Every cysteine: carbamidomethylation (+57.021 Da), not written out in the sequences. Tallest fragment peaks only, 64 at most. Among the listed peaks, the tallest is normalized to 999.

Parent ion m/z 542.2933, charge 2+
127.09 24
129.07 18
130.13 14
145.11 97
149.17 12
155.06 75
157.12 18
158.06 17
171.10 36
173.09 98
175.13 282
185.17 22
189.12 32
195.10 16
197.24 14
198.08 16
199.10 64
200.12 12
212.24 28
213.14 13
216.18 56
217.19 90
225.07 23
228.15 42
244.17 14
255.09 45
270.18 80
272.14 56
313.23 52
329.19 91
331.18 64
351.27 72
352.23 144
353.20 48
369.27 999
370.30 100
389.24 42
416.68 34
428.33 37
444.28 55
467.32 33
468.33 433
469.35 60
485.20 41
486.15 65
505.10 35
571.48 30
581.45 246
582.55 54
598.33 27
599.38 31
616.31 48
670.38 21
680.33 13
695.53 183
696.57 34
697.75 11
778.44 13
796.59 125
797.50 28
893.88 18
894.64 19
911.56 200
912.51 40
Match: ATDTNLVPPR
Confidence in the match: 0.99
Alternatives: none found
PTMs: none | Theoretical neutral mass: 1082.5720 Da | Mass error: +0.0 ppm | Matched intensity: 76% | Backbone bonds with an ion: 8 of 9 | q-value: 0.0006 | Species: Fusarium oxysporum | Order taken from the database: A1-T2
Assigned peaks:
127.09 24 unknown
129.07 18 unknown
130.13 14 unknown
145.11 97 a2+
149.17 12 unknown
155.06 75 b2-H2O+
157.12 18 unknown
158.06 17 unknown
171.10 36 unknown
173.09 98 b2+
175.13 282 y1+
185.17 22 unknown
189.12 32 unknown
195.10 16 unknown
197.24 14 unknown
198.08 16 unknown
199.10 64 unknown
200.12 12 unknown
212.24 28 unknown
213.14 13 unknown
216.18 56 unknown
217.19 90 unknown
225.07 23 unknown
228.15 42 unknown
244.17 14 unknown
255.09 45 unknown
270.18 80 b3-H2O+
272.14 56 y2+
313.23 52 unknown
329.19 91 unknown
331.18 64 unknown
351.27 72 y3-H2O+
352.23 144 y3-NH3+
353.20 48 y3-NH3+ iso1
369.27 999 y3+
370.30 100 y3+ iso1
389.24 42 b4+
416.68 34 unknown
428.33 37 unknown
444.28 55 unknown
467.32 33 unknown
468.33 433 y4+
469.35 60 y4+ iso1
485.20 41 b5-H2O+
486.15 65 b5-NH3+
505.10 35 unknown
571.48 30 unknown
581.45 246 y5+
582.55 54 y5+ iso1
598.33 27 b6-H2O+
599.38 31 b6-NH3+
616.31 48 b6+
670.38 21 unknown
680.33 13 unknown
695.53 183 y6+
696.57 34 y6+ iso1
697.75 11 unknown
778.44 13 unknown
796.59 125 y7+
797.50 28 y7+ iso1
893.88 18 unknown
894.64 19 unknown
911.56 200 y8+
912.51 40 y8+ iso1

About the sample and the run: The sample was taken from Fusarium oxysporum f. sp. lycopersici 4287. Apoplastic fluid or culture filtrate concentrated on 3 kDa cutoff Amicon columns, separated by SDS-PAGE, gel pieces excised and in-gel trypsin digested; LC-MS/MS on LTQ Orbitrap Elite. Sample conditions: strain: 4287; extract: secreted proteins, 3 kDa cutoff concentrate, in-gel trypsin digest. The digest was prepared with trypsin. Acquisition was done on LTQ Orbitrap Elite. MS2 resolution: low (0.5 m/z tolerance).